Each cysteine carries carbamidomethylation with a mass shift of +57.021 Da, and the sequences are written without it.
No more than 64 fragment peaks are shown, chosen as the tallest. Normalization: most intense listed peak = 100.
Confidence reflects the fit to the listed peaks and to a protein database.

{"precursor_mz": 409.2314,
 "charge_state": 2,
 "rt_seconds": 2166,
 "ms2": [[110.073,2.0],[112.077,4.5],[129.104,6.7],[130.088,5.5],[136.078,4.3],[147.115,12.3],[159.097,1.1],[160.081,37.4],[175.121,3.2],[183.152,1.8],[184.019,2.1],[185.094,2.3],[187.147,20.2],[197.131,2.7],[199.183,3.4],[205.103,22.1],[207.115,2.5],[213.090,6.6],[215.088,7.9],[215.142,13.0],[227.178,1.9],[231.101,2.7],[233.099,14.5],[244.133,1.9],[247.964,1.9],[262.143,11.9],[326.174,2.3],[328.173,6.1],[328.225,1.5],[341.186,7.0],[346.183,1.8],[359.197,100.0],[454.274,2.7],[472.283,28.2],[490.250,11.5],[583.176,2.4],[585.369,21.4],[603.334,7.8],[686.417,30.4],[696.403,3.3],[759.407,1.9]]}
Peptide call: MTILPDK
Assignment confidence: near certain
PTMs: none
Mass error: +8.2 ppm
Bonds covered: 6 of 6
Protein match: Synaptotagmin-11 (SYT11, Q9BT88)
Taxon: Homo sapiens
Measured neutral mass: 816.448 Da
Order taken from the database: none
Assignments:
mz,ion
129.104,y1-H2O
130.088,y1-NH3
147.115,y1
185.094,internal PD-CO
187.147,internal TI-CO
197.131,internal TI-H2O
199.183,internal IL-CO
205.103,a2
213.090,internal PD
215.088,b2-H2O
215.142,internal TI
227.178,internal IL
233.099,b2
244.133,y2-H2O
262.143,y2
326.174,internal LPD
328.173,b3-H2O
328.225,internal TIL
341.186,y3-H2O
346.183,b3
359.197,y3
454.274,y4-H2O
472.283,y4
585.369,y5
686.417,y6

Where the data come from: Species of origin: Homo sapiens. Digestion: trypsin. Method used for fragmentation: HCD.